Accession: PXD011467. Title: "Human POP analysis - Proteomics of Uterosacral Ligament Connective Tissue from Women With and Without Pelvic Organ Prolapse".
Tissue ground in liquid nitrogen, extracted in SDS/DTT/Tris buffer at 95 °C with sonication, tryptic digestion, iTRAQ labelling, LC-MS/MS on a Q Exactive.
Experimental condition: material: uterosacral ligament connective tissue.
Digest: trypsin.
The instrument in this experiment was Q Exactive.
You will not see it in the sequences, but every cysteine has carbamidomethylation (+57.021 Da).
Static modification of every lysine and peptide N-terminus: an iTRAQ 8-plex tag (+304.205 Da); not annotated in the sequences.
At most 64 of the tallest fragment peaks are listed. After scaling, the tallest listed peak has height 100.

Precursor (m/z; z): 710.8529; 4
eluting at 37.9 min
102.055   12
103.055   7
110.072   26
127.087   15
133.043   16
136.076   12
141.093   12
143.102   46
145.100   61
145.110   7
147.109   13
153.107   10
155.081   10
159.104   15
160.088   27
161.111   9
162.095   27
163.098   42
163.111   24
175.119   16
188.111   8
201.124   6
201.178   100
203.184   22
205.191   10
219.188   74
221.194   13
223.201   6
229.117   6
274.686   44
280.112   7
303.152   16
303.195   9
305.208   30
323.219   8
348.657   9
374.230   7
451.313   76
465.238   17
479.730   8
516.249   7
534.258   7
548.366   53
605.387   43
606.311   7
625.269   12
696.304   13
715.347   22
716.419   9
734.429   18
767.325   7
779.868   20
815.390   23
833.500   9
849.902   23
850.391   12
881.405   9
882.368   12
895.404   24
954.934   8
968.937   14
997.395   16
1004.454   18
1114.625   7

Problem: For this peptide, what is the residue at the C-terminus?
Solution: The residue is lysine (K).

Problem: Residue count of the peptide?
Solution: 17 residues long.

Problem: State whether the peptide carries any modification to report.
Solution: No, there is none to report.

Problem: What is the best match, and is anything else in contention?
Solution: CCAADDKEACFAVEGPK
Confidence in the match: very strong, 99%
Other contenders: none in contention

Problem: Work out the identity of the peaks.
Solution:
m/z 451.31: y1
m/z 548.37: y2
m/z 274.69: y2^2
m/z 605.39: y3
m/z 305.21: intact tag
m/z 895.40: b10^2
m/z 815.39: b9^2
m/z 715.35: b7^2
m/z 779.87: b8^2
m/z 734.43: y4
m/z 1004.45: b12^2
m/z 465.24: b1
m/z 133.04: imm. C(cam)
m/z 997.40: b6
m/z 968.94: b11^2
m/z 696.30: b3
m/z 625.27: b2
m/z 102.06: imm. E
m/z 882.37: b5
m/z 716.42: y4-H2O
m/z 303.20: y3^2
m/z 833.50: y5
m/z 606.31: y8^2

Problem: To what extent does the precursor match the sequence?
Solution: Calculated m/z 710.8591 implies an error of -8.7 ppm.

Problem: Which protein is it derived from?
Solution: Albumin (ALB, P02769, Bos taurus), residues 581 to 597.

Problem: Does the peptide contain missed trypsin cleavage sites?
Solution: Missed sites: 1, after K7.

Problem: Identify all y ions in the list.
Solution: y1, y2, y3, y4, y5 and y8.